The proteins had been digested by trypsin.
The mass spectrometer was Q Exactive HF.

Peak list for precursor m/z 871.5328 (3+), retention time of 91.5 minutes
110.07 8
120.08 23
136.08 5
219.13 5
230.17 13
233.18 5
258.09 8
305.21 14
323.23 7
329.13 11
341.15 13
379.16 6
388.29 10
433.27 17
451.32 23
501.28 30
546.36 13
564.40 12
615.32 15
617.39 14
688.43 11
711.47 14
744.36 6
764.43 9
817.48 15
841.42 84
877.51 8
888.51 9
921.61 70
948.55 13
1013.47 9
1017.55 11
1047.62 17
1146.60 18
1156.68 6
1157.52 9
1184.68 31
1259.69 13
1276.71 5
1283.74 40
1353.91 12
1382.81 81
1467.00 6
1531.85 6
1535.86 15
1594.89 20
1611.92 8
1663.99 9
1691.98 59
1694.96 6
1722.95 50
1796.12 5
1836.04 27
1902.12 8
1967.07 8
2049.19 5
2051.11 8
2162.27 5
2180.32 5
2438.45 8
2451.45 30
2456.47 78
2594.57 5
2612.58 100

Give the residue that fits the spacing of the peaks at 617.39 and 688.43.
For a gap of 71.04, the match is alanine (A), with residue mass 71.04.

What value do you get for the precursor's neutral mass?
M = (m/z − 1.00728) × 3 = 2611.577 Da.

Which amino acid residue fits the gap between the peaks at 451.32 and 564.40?
The two peaks differ by 113.08; this matches leucine or isoleucine (L/I), residue mass 113.08.

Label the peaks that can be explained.
120.08: imm F, 305.21: tag ion, 433.27: b_1, 451.32: y_1, 546.36: b_2, 564.40: y_2, 617.39: b_3, 688.43: b_4, 711.47: y_3, 817.48: b_5, 888.51: b_6, 921.61: y_5, 1017.55: b_7, 1146.60: b_8, 1259.69: b_9, 1353.91: y_6, 1467.00: y_7, 1663.99: a_10, 1691.98: b_10, 1796.12: y_10, 1902.12: b_12, 2049.19: b_13, 2162.27: b_14, 2180.32: y_14, 2612.58: parent

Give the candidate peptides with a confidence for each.
#1 (+304.21)-QLAAEAEELK(+304.21)PLFLK(+304.21) 99%